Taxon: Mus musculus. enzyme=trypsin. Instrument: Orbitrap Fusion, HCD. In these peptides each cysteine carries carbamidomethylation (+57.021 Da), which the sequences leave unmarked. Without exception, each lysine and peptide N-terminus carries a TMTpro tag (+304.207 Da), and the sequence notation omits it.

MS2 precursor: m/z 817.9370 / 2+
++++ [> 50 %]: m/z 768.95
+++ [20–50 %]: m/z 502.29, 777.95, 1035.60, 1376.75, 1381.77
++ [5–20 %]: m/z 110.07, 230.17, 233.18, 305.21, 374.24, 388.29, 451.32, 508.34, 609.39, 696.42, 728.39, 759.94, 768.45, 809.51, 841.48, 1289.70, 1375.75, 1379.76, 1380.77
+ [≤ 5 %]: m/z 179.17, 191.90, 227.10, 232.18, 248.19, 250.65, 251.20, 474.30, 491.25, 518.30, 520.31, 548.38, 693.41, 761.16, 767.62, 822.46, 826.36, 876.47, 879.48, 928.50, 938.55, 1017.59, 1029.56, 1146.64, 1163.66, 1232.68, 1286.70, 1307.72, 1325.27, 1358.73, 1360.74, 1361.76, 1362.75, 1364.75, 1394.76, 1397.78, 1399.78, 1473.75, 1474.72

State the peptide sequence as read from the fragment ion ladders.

Charge 2+ and m/z 817.9370 put the neutral mass of the precursor at 1633.859 Da.

In the y series, reading runs from the C-terminus and begins at water plus a proton (19.018):
y1 451.32: +432.30 = K(+304.21)
y2 508.34: +57.02 = G
y3 609.39: +101.05 = T
y4 696.42: +87.03 = S
y5 809.51: +113.09 = L/I
y6 938.55: +129.04 = E
y7 1035.60: +97.05 = P
y8 1163.66: +128.06 = Q
The whole peptide (MH+) lies 471.21 above the last y ion, matching S(+79.97) with the terminal +304.21

matched_peptide = S[Phospho]QPELSTGK; calculated_mass = 1633.857 Da. The masses do not tell L from I, so that choice is not read from the ladders.

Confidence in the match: 99%
Matched peaks: int. PE at 227.10; tag ion at 305.21; y1 at 451.32; b2-H3PO4 at 502.29; y2 at 508.34; y7++ at 518.30; y3 at 609.39; y4 at 696.42; b4-H3PO4 at 728.39; precursor-H3PO4++ at 768.95; y5 at 809.51; b4 at 826.36; b5-H3PO4 at 841.48; b6-H3PO4 at 928.50; y6 at 938.55; y7-H2O at 1017.59; b7-H3PO4 at 1029.56; y7 at 1035.60; y8-NH3 at 1146.64; y8 at 1163.66